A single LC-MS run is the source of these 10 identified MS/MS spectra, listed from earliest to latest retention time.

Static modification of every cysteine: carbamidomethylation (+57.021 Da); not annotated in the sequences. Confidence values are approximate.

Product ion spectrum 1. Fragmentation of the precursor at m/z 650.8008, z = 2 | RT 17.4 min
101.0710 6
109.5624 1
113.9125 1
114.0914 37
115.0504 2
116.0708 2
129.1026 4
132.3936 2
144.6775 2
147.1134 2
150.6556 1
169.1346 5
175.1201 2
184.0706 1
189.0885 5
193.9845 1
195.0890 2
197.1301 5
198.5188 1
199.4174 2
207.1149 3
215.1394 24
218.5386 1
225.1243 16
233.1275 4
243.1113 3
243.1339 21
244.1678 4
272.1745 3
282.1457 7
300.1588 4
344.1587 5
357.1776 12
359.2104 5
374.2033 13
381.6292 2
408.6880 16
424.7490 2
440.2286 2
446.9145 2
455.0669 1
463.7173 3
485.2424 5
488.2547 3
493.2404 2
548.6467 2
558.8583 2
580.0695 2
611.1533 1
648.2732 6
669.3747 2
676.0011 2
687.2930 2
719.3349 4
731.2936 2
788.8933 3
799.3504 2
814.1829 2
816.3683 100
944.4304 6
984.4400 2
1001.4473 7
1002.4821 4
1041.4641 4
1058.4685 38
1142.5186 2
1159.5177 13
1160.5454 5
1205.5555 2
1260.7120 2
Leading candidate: [Acetyl]-VTGGQPACESPR
Posterior probability: 0.99
Chemical formula: C52H85N17O20S | Intensity explained: 75% | Bond coverage: 10 of 11 | Taxon: Homo sapiens | Measured neutral mass: 1299.587 Da
Assignments: y7 816.37 | y10 1058.47 | a1 114.09 | a2 215.14 | b2 243.13 | b2-H2O 225.12 | y7++ 408.69 | y11 1159.52 | b4 357.18 | b3-H2O 282.15 | y9 1001.45 | Imm-Q 101.07 | y8 944.43 | y5 648.27 | y3 359.21 | int TGGQ 344.16 | b5 485.24 | b3 300.16 | y4 488.25 | y8-H2O++ 463.72 | int GGQ 243.11 | y2 272.17 | y7-NH3 799.35 | y1 175.12 | y9-NH3 984.44 | int GG 115.05

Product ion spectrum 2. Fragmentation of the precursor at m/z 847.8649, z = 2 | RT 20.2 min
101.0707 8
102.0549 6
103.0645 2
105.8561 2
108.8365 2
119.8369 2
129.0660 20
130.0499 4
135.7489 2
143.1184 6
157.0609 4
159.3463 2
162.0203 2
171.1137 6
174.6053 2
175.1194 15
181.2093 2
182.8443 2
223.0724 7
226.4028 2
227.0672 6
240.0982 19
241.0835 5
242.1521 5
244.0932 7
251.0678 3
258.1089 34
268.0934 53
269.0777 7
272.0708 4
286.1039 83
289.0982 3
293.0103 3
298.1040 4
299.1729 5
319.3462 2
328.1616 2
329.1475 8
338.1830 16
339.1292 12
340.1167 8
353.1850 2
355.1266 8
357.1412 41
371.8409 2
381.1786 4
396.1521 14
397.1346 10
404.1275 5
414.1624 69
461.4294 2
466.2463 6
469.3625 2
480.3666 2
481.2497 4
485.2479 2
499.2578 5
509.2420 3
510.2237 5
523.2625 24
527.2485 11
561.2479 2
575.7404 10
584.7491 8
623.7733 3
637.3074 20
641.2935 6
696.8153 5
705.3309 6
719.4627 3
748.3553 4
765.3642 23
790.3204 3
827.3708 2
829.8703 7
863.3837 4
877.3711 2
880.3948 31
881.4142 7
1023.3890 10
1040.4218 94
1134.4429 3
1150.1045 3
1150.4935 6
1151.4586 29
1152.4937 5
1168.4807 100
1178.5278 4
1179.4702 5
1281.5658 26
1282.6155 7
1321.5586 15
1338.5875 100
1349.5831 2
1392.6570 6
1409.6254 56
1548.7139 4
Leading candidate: [Acetyl]-NEAGLQCDQNGQYR
Posterior probability: 0.99
Chemical formula: C67H103N23O27S | Intensity explained: 83% | Bond coverage: 13 of 13 | Taxon: Homo sapiens | Measured neutral mass: 1693.715 Da
Assignments: y9 1168.48 | y11 1338.59 | y8 1040.42 | b2 286.10 | b4 414.16 | y12 1409.63 | b2-H2O 268.09 | b3 357.14 | a2 258.11 | y7 880.39 | y9-NH3 1151.46 | y10 1281.57 | y4 523.26 | y6 765.36 | y5 637.31 | a1 129.07 | y2 338.18 | y1 175.12 | y11-NH3 1321.56 | b4-H2O 396.15 | b3-H2O 339.13 | b5 527.25 | b4-NH3 397.13 | y8-NH3 1023.39 | y9-H2O++ 575.74 | b3-NH3 340.12 | y9++ 584.75 | a3 329.15 | Imm-Q 101.07 | int DQ 244.09 | b2-NH3 269.08 | Imm-E 102.05 | y10++ 641.29 | int GL 171.11 | y3 466.25 | int GL-CO 143.12 | b5-NH3 510.22 | int LQ 242.15 | int QCD 404.13 | int GLQ 299.17 | b1 157.06 | int QC 289.10

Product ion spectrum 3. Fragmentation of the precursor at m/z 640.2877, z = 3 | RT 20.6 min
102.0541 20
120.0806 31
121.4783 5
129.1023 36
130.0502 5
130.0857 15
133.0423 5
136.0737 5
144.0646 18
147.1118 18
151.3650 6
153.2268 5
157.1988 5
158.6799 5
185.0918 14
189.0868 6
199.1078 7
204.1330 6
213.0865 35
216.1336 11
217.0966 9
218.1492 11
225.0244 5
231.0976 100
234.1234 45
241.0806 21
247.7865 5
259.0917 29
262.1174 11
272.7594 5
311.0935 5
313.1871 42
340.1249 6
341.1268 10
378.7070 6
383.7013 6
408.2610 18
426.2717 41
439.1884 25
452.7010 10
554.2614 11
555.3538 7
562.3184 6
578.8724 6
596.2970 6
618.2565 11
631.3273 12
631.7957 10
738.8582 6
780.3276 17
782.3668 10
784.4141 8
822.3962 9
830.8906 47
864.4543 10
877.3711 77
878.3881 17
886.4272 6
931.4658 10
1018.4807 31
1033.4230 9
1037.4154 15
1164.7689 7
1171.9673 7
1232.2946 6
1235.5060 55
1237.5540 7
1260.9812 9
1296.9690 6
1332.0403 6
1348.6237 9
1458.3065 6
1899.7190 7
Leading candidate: [Acetyl]-SEPSKLPTCPGSCEEAK
Posterior probability: 0.99
Chemical formula: C78H127N21O31S2 | Intensity explained: 58% | Bond coverage: 10 of 16 | Taxon: Homo sapiens | Measured neutral mass: 1917.841 Da
Assignments: a2 231.10 | y8 877.37 | y11 1235.51 | y15++ 830.89 | int PSK 313.19 | int PSKL 426.27 | y1-H2O 129.10 | b2 259.09 | y8++ 439.19 | b2-H2O 241.08 | a1 102.05 | y1 147.11 | y7 780.33 | y1-NH3 130.09 | y9 1037.42 | int PS 185.09 | y2 218.15 | int SK 216.13 | y15+++ 554.26 | y11++ 618.26 | y14++ 782.37 | b8-H2O 864.45 | int PT 199.11 | y13++ 738.86 | Imm-C(cam) 133.04 | b1 130.05

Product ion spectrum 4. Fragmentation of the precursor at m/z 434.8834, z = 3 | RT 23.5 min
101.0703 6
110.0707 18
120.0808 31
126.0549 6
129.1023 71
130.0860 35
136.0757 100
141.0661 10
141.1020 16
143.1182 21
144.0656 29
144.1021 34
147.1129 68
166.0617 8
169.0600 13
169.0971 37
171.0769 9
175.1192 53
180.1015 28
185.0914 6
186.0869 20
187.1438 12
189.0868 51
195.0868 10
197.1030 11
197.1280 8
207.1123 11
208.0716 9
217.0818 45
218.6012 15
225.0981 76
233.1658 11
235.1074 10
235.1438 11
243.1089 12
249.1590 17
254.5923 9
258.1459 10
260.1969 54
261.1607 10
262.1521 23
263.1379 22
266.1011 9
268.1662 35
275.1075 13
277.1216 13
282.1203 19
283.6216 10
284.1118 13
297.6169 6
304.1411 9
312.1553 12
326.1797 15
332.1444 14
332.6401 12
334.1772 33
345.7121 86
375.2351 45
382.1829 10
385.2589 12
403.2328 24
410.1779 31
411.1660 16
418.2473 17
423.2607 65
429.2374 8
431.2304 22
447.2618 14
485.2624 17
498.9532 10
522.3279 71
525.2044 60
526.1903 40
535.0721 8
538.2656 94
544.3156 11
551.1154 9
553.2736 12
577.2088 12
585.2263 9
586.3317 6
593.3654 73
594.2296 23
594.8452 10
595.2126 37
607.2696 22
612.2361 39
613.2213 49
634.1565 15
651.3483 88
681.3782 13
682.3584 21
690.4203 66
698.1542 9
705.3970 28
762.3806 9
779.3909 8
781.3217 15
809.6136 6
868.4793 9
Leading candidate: SHGQ[Deamidated]DSPAVYLK
Posterior probability: 0.85
Also possible: SHGQDSPAVYLK at M+1 (confidence 0.15)
Chemical formula: C57H87N15O20 | Intensity explained: 43% | Bond coverage: 10 of 11 | Taxon: Homo sapiens | Measured neutral mass: 1301.628 Da
Assignments (top candidate): Imm-Y 136.08 | y6++ 345.71 | b2 225.10 | y5 593.37 | y4 522.33 | y1-H2O 129.10 | y1 147.11 | y6 690.42 | y3 423.26 | y2 260.20 | b6 613.22 | b5 526.19 | b6-H2O 595.21 | int PAV 268.17 | y1-NH3 130.09 | int AVY 334.18 | int PAVY 431.23 | b3 282.12 | Imm-H 110.07 | b4 411.17 | int AVYL 447.26 | a2 197.10 | int PAVYL 544.32 | b5-H2O++ 254.59 | a6 585.23

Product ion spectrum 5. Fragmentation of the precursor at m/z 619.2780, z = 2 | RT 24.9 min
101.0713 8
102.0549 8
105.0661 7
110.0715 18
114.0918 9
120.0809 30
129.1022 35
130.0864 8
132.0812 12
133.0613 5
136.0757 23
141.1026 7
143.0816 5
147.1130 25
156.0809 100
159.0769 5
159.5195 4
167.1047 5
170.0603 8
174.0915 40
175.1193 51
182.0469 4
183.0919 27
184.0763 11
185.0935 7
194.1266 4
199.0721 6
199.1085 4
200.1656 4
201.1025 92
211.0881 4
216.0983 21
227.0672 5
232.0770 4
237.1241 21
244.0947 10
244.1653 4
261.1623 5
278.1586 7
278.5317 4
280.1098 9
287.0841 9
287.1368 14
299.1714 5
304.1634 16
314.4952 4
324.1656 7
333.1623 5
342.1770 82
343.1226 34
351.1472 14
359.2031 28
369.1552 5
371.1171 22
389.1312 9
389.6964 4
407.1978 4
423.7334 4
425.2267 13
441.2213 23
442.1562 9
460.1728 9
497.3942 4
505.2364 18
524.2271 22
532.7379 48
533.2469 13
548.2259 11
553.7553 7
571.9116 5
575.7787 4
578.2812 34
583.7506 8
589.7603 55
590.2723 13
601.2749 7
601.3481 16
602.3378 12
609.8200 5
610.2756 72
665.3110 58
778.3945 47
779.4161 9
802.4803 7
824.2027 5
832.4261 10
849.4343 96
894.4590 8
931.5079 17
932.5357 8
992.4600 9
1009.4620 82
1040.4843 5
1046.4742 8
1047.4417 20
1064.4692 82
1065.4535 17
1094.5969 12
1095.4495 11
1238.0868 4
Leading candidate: [Acetyl]-WCALSHHER
Posterior probability: 0.99
Chemical formula: C53H76N18O15S | Intensity explained: 38% | Bond coverage: 8 of 8 | Taxon: Homo sapiens | Measured neutral mass: 1236.541 Da
Assignments: y7 849.43 | a1 201.10 | y8 1009.46 | precursor-H2O++ 610.28 | y5 665.31 | y1 175.12 | y6 778.39 | y4 578.28 | y3 441.22 | b2-H2O 371.12 | y8++ 505.24 | Imm-H 110.07 | y2 304.16 | y2-NH3 287.14 | y7++ 425.23 | b2 389.13 | b3 460.17 | b3-H2O 442.16 | Imm-E 102.05 | y5++ 333.16 | y6++ 389.70

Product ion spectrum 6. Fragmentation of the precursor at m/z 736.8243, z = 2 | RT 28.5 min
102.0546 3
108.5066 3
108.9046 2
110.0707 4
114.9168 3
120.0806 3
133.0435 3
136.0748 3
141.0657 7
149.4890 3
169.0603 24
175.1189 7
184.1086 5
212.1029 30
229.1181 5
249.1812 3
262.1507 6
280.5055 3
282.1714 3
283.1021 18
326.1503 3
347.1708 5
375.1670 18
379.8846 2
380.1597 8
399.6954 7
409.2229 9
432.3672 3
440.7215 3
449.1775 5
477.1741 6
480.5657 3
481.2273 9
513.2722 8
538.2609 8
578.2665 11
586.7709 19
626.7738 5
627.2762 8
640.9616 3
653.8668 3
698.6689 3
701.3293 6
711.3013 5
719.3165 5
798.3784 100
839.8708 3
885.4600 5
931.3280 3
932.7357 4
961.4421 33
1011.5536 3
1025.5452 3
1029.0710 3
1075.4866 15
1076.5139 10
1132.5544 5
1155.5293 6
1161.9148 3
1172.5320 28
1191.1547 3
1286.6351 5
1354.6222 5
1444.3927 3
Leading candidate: [Acetyl]-SGNPNYPYEFSR
Posterior probability: 0.99
Chemical formula: C66H89N17O22 | Intensity explained: 69% | Bond coverage: 9 of 11 | Taxon: Homo sapiens | Measured neutral mass: 1471.634 Da
Assignments: y6 798.38 | y7 961.44 | int NP 212.10 | y9 1172.53 | b2-H2O 169.06 | y9++ 586.77 | b3-H2O 283.10 | int PNY 375.17 | y8 1075.49 | y9-NH3++ 578.27 | y7++ 481.23 | y3 409.22 | b4-H2O 380.16 | y4 538.26 | y6++ 399.70 | y1 175.12 | y9-NH3 1155.53 | y2 262.15 | y5 701.33 | int NP-CO 184.11 | Imm-F 120.08 | Imm-Y 136.07 | a1 102.05

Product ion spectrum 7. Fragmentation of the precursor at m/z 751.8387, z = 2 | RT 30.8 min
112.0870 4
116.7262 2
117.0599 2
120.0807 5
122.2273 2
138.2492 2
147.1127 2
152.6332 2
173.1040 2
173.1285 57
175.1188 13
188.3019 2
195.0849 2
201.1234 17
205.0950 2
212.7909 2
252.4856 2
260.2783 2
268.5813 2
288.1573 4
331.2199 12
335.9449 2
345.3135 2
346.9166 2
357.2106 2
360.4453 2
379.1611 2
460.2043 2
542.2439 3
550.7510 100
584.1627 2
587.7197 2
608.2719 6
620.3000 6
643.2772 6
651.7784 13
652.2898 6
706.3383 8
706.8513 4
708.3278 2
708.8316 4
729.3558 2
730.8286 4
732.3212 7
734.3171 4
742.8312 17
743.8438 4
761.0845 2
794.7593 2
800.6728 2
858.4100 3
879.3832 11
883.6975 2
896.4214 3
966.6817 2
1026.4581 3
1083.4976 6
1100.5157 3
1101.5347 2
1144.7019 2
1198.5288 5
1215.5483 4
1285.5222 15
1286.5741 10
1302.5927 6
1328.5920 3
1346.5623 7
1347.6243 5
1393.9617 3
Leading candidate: SISN[Deamidated]GFFECERR
Posterior probability: 0.99
Chemical formula: C63H95N19O22S | Intensity explained: 68% | Bond coverage: 9 of 11 | Taxon: Homo sapiens | Measured neutral mass: 1501.663 Da
Assignments: y8++ 550.75 | a2 173.13 | precursor-H2O++ 742.83 | b2 201.12 | y10-NH3 1285.52 | y1 175.12 | y10++ 651.78 | y2 331.22 | y6-NH3 879.38 | y5-NH3 732.32 | y9++ 608.27 | y10-NH3++ 643.28 | y4 620.30 | Imm-F 120.08 | Imm-R-NH3 112.09 | b3 288.16 | y8 1100.52 | y8-NH3++ 542.24 | y7-NH3 1026.46 | y6 896.42 | y11++ 708.33 | b5 460.20

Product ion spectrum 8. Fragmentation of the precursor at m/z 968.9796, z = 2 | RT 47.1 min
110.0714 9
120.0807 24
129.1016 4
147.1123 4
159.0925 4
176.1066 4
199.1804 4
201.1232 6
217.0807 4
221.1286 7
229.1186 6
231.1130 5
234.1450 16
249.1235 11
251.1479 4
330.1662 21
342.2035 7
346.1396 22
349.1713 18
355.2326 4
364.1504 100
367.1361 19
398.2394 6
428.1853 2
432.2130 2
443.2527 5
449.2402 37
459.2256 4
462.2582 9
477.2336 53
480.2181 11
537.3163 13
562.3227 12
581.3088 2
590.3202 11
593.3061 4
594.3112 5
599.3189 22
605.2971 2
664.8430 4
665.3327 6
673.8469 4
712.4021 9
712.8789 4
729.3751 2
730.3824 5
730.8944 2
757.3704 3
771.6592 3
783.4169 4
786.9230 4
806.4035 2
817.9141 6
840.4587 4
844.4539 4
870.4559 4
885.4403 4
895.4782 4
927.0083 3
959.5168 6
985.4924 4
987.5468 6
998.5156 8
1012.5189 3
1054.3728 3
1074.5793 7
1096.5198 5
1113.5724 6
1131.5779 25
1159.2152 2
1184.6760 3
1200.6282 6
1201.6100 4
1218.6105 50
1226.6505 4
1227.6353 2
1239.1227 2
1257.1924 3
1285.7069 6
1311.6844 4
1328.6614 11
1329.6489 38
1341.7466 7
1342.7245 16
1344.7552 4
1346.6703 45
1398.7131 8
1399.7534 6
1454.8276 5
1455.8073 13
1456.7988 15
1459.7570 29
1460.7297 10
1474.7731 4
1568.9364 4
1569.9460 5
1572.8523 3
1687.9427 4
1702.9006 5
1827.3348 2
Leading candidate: FTDLIQSGSFQLHLDSK at M+1
Posterior probability: 0.90
Chemical formula: C87H134N22O28 | Intensity explained: 68% | Bond coverage: 13 of 16 | Taxon: Homo sapiens | Measured neutral mass: 1935.945 Da (M+1 peak)
Assignments: b3 364.15 | b4 477.23 | y11 1218.61 | y12 1346.67 | y12-NH3 1329.65 | a4 449.24 | y13 1459.76 | y10 1131.58 | Imm-F 120.08 | b3-H2O 346.14 | y5 599.32 | int TDL 330.17 | y3 349.17 | y2 234.15 | a5 562.32 | b2 249.12 | b5 590.32 | y12-H2O 1328.66 | Imm-H 110.07 | y6 712.40 | y4 462.26 | a2 221.13 | int DLI 342.20 | y12-NH3++ 665.33 | int DL 229.12 | int DL-CO 201.12 | y10-H2O 1113.57 | b2-H2O 231.11 | int TDLI 443.25 | b10 1096.52 | y13++ 730.38 | y12++ 673.85 | y1 147.11 | int LIQ 355.23 | y1-H2O 129.10 | b4-H2O 459.23 | y7 840.46 | y14++ 786.92 | int TD 217.08 | int LH 251.15 | y14 1572.85 | y5-H2O 581.31

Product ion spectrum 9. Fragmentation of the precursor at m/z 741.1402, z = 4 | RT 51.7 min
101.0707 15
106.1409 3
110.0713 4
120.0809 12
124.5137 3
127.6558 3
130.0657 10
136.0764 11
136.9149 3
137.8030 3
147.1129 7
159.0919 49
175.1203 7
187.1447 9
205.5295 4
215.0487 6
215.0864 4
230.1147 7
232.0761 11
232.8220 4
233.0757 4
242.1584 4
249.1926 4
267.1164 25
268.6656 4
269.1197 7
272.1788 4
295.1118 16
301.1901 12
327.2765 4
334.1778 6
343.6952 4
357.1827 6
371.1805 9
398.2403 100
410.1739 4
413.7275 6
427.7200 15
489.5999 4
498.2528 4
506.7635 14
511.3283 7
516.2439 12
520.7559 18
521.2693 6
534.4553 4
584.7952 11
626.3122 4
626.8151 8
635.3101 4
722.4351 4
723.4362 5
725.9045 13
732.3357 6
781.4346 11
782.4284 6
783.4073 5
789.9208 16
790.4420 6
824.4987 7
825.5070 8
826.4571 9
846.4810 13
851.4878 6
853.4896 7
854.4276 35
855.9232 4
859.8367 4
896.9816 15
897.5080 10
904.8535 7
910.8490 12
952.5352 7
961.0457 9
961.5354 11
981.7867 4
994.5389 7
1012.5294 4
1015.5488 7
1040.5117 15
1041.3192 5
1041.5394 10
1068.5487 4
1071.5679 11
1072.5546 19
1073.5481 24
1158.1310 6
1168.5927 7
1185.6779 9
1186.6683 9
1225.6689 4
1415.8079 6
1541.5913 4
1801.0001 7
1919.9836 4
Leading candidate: ACQRPQLWQTIQTQGHFQLQLPPGK at M+1
Posterior probability: 0.90
Chemical formula: C132H206N40O36S | Intensity explained: 46% | Bond coverage: 14 of 24 | Taxon: Homo sapiens | Measured neutral mass: 2960.532 Da (M+1 peak)
Assignments: y4 398.24 | Imm-W 159.09 | b7 854.43 | b8++ 520.76 | y14++ 789.92 | y16++ 896.98 | b8 1040.51 | Imm-Q 101.07 | b7++ 427.72 | y13++ 725.90 | y15++ 846.48 | Imm-F 120.08 | y3 301.19 | b4 516.24 | b9++ 584.80 | b2 232.08 | b6++ 371.18 | b10-H2O++ iso1 626.82 | int QT 230.11 | y1 147.11 | y5 511.33 | y20+++ 783.41 | Imm-H 110.07 | b10++ 635.31 | b10-H2O++ 626.31

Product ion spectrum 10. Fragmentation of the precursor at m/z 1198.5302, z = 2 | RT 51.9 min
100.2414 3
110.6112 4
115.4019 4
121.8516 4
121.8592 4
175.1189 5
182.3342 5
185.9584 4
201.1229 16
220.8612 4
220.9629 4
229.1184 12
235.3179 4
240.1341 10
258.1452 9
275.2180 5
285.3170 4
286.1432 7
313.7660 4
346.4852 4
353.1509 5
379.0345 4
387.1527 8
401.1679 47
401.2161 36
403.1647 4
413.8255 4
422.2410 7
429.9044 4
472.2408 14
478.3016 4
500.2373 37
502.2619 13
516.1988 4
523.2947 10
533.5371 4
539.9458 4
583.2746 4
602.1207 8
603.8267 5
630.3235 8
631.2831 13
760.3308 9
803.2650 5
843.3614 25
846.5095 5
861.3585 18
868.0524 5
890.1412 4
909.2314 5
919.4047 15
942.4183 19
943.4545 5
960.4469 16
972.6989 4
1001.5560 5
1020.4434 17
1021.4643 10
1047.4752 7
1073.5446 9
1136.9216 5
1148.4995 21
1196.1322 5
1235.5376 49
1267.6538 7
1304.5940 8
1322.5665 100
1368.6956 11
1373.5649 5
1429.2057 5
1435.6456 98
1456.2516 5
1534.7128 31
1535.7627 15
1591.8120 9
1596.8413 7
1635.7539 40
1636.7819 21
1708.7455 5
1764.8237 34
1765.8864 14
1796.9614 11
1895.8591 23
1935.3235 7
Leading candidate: DLGDVMETVLSSQTCEQTPER at M+1
Posterior probability: 0.90
Chemical formula: C96H159N27O40S2 | Intensity explained: 68% | Bond coverage: 17 of 20 | Taxon: Homo sapiens | Measured neutral mass: 2395.046 Da (M+1 peak)
Assignments: y11 1322.57 | y12 1435.65 | y10 1235.54 | b4 401.17 | y14 1635.75 | b5 500.24 | y3 401.22 | y15 1764.82 | y13 1534.71 | b8-H2O 843.36 | y16 1895.86 | y9 1148.50 | b9-H2O 942.42 | b8 861.36 | y8 1020.44 | a2 201.12 | b9 960.45 | y7 919.40 | a5 472.24 | b6 631.28 | y4 502.26 | b2 229.12 | b7 760.33 | a3 258.15 | y5 630.32 | b3 286.14 | y1 175.12 | int GDVM 403.16

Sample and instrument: Sample source (organism): Homo sapiens. Proteins were subjected to digestion with trypsin. Precursor fragmentation: HCD.